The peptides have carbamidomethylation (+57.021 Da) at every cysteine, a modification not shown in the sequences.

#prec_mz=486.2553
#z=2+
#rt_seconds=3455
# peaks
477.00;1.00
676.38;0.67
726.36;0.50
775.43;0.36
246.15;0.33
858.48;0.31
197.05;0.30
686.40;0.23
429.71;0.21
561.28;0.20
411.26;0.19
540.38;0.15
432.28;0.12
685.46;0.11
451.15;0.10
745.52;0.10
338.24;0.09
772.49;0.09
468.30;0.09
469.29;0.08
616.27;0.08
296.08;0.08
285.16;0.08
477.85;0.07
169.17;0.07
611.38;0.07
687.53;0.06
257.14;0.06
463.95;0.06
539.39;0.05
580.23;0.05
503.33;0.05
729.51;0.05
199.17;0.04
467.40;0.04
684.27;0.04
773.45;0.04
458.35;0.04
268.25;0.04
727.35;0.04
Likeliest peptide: no reliable match
Measured neutral mass: 970.496 Da

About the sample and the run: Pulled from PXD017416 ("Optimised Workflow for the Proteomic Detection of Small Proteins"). This sample is of Bacillus subtilis subsp. subtilis str. 168 origin. Enzyme used for proteolysis: trypsin. The spectra were recorded with CID fragmentation. MS2 resolution: low (0.5 m/z tolerance).